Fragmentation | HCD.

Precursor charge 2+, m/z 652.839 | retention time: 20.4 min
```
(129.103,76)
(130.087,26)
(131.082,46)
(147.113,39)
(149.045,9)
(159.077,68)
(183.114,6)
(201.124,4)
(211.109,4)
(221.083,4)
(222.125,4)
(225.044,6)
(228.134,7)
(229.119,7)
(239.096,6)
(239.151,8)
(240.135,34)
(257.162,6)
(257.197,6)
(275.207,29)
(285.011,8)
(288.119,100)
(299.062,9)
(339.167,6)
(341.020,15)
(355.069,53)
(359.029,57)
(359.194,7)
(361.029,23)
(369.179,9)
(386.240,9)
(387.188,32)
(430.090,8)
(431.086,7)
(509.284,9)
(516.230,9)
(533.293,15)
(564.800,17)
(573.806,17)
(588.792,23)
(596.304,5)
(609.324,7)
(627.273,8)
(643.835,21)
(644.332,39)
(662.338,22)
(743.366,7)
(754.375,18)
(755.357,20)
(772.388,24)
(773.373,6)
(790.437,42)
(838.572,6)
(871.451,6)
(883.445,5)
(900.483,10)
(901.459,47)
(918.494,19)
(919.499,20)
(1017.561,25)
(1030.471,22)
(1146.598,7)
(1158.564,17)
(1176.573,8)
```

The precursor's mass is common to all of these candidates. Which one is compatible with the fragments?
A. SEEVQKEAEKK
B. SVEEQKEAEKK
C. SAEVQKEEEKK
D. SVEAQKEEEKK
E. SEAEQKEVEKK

C
Ion types: b and y; matched: 5 for A, 5 for B, 17 for C, 11 for D and 8 for E.

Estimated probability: 99%
Ion assignments:
- 288.119: b_3
- 129.103: y_1-H2O
- 159.077: b_2
- 901.459: y_7-NH3
- 131.082: a_2
- 790.437: y_6
- 147.113: y_1
- 644.332: parent-NH3++
- 387.188: b_4
- 275.207: y_2
- 130.087: y_1-NH3
- 1017.561: y_8
- 772.388: b_7
- 662.338: y_5
- 1030.471: b_9
- 643.835: parent-H2O++
- 919.499: y_7 isotope
- 755.357: b_7-NH3
- 918.494: y_7
- 754.375: b_7-H2O
- 573.806: y_9++
- 564.800: y_9-H2O++
- 1158.564: b_10
- 533.293: y_4
- 900.483: y_7-H2O
- 516.230: internal KEEE
- 369.179: b_4-H2O
- 386.240: y_3-H2O
- 509.284: y_8++
- 359.194: a_4
- 609.324: y_10++
- 229.119: internal EV
- 1146.598: y_9
- 228.134: internal VQ
- 257.197: y_2-H2O
- 257.162: internal QK
- 211.109: internal EV-H2O
- 201.124: internal EV-CO